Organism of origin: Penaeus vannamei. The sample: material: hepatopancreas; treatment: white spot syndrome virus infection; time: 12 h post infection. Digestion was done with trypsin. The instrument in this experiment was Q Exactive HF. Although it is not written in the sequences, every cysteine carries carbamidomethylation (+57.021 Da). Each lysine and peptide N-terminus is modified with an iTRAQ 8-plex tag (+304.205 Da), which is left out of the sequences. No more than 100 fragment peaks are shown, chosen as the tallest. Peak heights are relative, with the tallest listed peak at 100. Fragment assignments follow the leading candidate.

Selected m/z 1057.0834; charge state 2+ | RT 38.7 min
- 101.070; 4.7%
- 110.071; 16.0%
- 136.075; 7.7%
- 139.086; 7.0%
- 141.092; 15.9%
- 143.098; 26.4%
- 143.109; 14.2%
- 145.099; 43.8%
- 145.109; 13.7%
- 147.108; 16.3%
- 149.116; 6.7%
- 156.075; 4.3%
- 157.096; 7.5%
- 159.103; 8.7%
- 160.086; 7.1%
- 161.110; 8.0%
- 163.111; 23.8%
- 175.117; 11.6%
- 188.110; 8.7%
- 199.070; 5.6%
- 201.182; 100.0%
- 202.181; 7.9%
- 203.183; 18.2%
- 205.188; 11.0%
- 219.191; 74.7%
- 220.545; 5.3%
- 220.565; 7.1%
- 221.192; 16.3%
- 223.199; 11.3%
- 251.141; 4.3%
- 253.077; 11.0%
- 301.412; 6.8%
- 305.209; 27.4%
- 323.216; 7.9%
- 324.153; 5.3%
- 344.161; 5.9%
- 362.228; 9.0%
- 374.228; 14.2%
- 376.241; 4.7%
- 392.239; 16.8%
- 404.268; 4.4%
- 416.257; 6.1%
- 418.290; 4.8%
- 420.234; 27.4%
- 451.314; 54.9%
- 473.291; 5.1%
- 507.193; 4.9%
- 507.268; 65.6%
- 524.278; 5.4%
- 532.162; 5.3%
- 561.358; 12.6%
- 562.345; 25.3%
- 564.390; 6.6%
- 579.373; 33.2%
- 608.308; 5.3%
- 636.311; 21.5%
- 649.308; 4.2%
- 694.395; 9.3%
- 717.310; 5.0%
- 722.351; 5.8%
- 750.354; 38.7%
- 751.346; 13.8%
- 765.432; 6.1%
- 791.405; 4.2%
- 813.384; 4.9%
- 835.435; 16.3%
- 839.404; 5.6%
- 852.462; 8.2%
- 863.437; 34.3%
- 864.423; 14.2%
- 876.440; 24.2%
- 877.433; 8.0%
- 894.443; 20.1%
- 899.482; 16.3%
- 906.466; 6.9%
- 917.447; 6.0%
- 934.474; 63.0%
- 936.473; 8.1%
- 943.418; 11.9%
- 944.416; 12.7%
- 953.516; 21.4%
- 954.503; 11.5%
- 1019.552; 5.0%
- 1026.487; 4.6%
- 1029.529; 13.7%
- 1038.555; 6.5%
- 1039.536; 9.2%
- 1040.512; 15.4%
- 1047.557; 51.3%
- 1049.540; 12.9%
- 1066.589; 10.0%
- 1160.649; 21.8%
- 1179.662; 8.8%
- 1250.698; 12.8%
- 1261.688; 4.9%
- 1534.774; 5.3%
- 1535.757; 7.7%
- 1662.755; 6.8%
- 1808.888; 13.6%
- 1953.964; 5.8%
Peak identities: 101.07 immonium Q; 305.21 intact tag; 392.24 b1; 451.31 y1; 507.27 b2; 562.35 y2-NH3; 579.37 y2; 608.31 a3; 636.31 b3; 694.40 y3; 750.35 b4; 765.43 y4; 835.44 y5-NH3; 852.46 y5; 863.44 b5; 917.45 b6-NH3; 934.47 b6; 936.47 y6-NH3; 953.52 y6; 1029.53 b7-H2O; 1047.56 b7; 1066.59 y7; 1160.65 b8; 1250.70 y9; 1261.69 b9; 1534.77 b12
Proposed peptides:
* SDENLALITSADQK (confident)
Intensity explained: 39%
Bonds covered: 13 of 13
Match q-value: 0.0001